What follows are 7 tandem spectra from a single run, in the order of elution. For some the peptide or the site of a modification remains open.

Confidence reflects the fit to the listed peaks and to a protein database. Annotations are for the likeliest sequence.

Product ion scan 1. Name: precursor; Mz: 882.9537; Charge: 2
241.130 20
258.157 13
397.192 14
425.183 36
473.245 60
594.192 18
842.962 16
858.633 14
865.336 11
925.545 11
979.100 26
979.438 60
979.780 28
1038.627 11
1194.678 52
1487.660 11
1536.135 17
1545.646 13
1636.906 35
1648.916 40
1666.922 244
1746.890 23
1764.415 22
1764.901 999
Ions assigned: 1764.901 (prec+); 473.245 (y(4)+); 1194.678 (b(12)-H3PO4+); 241.130 (b(2)-NH3+); 258.157 (b(2)+); 925.545 (b(9)+); 1038.627 (b(10)+)
Proposed peptide: TRPVTSAVLLSS(+79.97)PNSR (confidence 75%); TRPVTSAVLLS(+79.97)SPNSR (confidence 10%)
Observed mass: 1763.893 Da

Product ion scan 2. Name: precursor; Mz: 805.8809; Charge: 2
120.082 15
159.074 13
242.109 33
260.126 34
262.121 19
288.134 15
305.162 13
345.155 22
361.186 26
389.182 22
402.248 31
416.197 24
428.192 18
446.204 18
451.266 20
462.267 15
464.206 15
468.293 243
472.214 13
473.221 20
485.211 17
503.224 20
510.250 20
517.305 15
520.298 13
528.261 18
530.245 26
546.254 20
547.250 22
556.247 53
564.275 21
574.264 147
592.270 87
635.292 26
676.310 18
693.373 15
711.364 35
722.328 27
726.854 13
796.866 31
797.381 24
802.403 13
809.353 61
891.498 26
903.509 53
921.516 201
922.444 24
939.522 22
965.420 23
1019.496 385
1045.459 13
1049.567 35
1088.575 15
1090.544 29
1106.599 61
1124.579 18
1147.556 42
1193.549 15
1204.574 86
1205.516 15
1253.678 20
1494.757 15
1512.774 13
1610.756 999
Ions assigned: 1610.756 (prec+); 1019.496 (y(9)+); 468.293 (y(4)+); 921.516 (y(9)-H3PO4+); 574.264 (b(7)-H2O+); 592.270 (b(7)+); 1204.574 (y(12)+); 1106.599 (y(12)-H3PO4+); 809.353 (y(7)+); 1147.556 (y(11)+); 1049.567 (y(11)-H3PO4+); 260.126 (b(3)+); 242.109 (b(3)-H2O+); 796.866 (prec-H2O++); 1090.544 (y(10)+); 722.328 (y(6)+); 635.292 (y(5)+); 797.381 (prec-NH3++); 922.444 (y(8)+); 389.182 (b(4)-H2O+); 564.275 (a(7)+); 503.224 (b(6)-H2O+); 451.266 (y(4)-NH3+); 510.250 (y(9)++); 1253.678 (y(13)-H3PO4+); 262.121 (internal FGG); 446.204 (b(5)-H2O+); 120.082 (Imm-F); 464.206 (b(5)+); 802.403 (b(9)+); 159.074 (b(2)+); 726.854 (y(14)++)
Proposed peptide: TGTFGGAPLSSS(+79.97)PPVR (confidence 98%)
Modified residues: phosphorylation on S12; Mass error: -1.8 ppm; Observed mass: 1609.747 Da

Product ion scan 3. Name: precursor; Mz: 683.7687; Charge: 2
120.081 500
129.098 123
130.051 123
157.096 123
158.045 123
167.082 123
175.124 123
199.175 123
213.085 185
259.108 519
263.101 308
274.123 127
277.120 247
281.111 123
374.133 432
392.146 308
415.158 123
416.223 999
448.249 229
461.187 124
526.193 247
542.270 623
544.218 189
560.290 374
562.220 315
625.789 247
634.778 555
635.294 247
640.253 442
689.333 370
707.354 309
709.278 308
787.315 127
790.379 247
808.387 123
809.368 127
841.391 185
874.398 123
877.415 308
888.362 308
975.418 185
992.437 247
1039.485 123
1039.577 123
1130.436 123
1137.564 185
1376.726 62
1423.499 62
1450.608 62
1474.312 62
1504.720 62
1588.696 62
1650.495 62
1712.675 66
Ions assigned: 416.223 (y(4)+); 542.270 (y(6)-H3PO4+); 634.778 (prec-H3PO4++); 259.108 (b(2)-H2O+); 120.081 (Imm-F); 640.253 (y(6)+); 374.133 (b(3)-H2O+); 689.333 (y(7)-H3PO4+); 562.220 (b(5)-H2O+); 263.101 (internal FD); 392.146 (b(3)+); 709.278 (b(6)-H2O+); 877.415 (y(9)-H3PO4+); 888.362 (y(8)+); 790.379 (y(8)-H3PO4+); 277.120 (b(2)+); 992.437 (y(10)-H3PO4+); 787.315 (y(7)+); 130.051 (b(1)+)
Proposed peptide: (+42.01)-SFDSTFGS(+79.97)PGSR (confidence 99%)
Modified residues: acetylation on the N-terminus and phosphorylation on S8; Mass error: -0.7 ppm; Observed mass: 1365.523 Da

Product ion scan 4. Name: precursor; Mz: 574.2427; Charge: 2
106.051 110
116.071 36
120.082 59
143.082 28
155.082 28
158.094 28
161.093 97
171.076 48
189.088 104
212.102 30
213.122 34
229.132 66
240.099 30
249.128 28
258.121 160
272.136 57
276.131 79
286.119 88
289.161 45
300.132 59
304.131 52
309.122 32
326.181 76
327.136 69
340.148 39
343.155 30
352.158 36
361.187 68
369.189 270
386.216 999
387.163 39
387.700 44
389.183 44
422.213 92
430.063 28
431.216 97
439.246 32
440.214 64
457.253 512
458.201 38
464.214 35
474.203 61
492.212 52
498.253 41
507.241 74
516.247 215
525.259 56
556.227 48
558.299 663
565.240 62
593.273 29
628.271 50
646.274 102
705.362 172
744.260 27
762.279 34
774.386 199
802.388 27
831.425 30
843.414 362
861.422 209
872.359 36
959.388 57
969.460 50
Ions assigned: 386.216 (y(4)+); 558.299 (y(6)+); 457.253 (y(5)+); 369.189 (y(4)-NH3+); 861.422 (y(9)-H3PO4+); 774.386 (y(8)-H3PO4+); 705.362 (y(7)+); 189.088 (b(2)+); 161.093 (a(2)+); 431.216 (y(9)-H3PO4++); 229.132 (y(5)++); 565.240 (prec-H2O++); 120.082 (Imm-F); 959.388 (y(9)+); 272.136 (y(3)-NH3+); 525.259 (prec-H3PO4++); 492.212 (b(5)-H3PO4+); 171.076 (b(2)-H2O+); 289.161 (y(3)+); 387.700 (y(8)-H3PO4++); 872.359 (y(8)+); 762.279 (b(7)+); 212.102 (internal PGG); 155.082 (internal PG); 158.094 (y(1)-NH3+); 744.260 (b(7)-H2O+)
Proposed peptide: TSSS(+79.97)FTAPGGR (confidence 99%)
Modified residues: phosphorylation on S4; Mass error: +0.2 ppm; Observed mass: 1146.471 Da

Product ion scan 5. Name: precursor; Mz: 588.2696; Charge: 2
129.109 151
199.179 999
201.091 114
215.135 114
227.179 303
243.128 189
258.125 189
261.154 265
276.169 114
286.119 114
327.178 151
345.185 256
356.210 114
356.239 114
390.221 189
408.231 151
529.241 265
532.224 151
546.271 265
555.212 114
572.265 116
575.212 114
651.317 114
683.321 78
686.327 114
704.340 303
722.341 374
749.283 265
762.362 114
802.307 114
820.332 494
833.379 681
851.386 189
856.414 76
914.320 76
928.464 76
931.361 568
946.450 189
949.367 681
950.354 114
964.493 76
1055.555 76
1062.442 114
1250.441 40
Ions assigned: 199.179 (a(2)+); 949.367 (y(9)+); 931.361 (y(9)-H2O+); 820.332 (y(8)+); 722.341 (y(8)-H3PO4+); 227.179 (b(2)+); 261.154 (y(3)+); 749.283 (y(7)+); 851.386 (y(9)-H3PO4+); 408.231 (y(4)+); 1062.442 (y(10)+); 276.169 (internal FK); 575.212 (y(5)+); 651.317 (y(7)-H3PO4+); 802.307 (y(8)-H2O+)
Proposed peptide: ILEASSS(+79.97)FKGG (confidence 50%); ILEAS(+79.97)SSFKGG (confidence 25%); ILEASS(+79.97)SFKGG (confidence 20%)
Observed mass: 1174.525 Da

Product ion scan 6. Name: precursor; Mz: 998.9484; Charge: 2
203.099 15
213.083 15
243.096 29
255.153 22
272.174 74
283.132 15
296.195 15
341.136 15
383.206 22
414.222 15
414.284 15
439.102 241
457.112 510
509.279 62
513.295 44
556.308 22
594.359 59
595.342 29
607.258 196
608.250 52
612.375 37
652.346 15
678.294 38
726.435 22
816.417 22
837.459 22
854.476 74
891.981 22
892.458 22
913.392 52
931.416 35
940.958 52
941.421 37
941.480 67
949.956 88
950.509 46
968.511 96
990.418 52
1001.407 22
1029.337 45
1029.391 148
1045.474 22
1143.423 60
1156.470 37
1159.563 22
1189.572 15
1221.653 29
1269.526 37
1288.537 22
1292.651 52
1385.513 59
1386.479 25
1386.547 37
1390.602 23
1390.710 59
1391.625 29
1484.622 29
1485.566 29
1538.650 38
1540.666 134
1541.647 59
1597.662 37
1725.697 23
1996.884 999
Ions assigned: 1996.884 (prec+); 607.258 (y(5)+); 1029.391 (y(9)+); 968.511 (b(9)+); 949.956 (prec-H3PO4++); 854.476 (b(8)+); 272.174 (y(2)+); 509.279 (y(5)-H3PO4+); 1143.423 (y(10)+); 1385.513 (y(12)+); 594.359 (b(6)-H2O+); 990.418 (prec-NH3++); 1292.651 (b(13)-H3PO4+); 950.509 (b(9)-H2O+); 513.295 (b(5)+); 678.294 (y(6)+); 612.375 (b(6)+); 1597.662 (y(14)+); 931.416 (y(9)-H3PO4+); 595.342 (b(6)-NH3+); 1484.622 (y(13)+); 1725.697 (b(16)+); 837.459 (b(8)-NH3+)
Proposed peptide: VAQTLVNQNPS(+79.97)SAPAS(+79.97)PR (confidence 45%); VAQTLVNQNPSS(+79.97)APAS(+79.97)PR (confidence 45%)
Observed mass: 1995.882 Da

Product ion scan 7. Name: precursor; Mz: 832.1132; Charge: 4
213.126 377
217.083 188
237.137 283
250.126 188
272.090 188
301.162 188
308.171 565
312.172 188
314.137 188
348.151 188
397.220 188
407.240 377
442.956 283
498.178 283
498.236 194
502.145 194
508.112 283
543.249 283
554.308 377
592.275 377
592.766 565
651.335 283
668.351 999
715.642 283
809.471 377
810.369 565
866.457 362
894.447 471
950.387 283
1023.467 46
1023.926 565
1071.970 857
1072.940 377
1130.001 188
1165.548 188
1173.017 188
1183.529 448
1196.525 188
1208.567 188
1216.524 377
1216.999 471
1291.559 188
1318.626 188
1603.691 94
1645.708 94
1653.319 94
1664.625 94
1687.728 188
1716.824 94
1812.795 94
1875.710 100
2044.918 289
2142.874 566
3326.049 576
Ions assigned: 668.351 (b(6)+); 1071.970 (y(19)++); 2142.874 (y(19)+); 308.171 (b(3)+); 894.447 (b(8)+); 1183.529 (b(11)+); 592.275 (b(11)++); 407.240 (b(4)+); 554.308 (b(5)+); 866.457 (a(8)+); 2044.918 (y(19)-H3PO4+); 651.335 (b(6)-NH3+); 314.137 (internal PES); 1165.548 (b(11)-H2O+)
Proposed peptide: AVHVFNPESSDPSSSNQQNEDEVSSRSPS(+79.97)K (confidence 10%); AVHVFNPESSDPSS(+79.97)SNQQNEDEVSSRSPSK (confidence 10%); AVHVFNPESSDPSSS(+79.97)NQQNEDEVSSRSPSK (confidence 10%); AVHVFNPESSDPSSSNQQNEDEVSSRS(+79.97)PSK (confidence 10%)
Observed mass: 3324.424 Da

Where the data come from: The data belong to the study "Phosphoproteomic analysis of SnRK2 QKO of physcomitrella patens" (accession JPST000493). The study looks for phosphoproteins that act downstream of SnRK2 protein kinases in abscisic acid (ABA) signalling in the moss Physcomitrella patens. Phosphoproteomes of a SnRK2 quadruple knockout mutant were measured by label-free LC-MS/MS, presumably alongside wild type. Conditions of this sample: organism: Physcomitrella patens. Enzyme used for proteolysis: trypsin. Instrument used: TripleTOF 5600.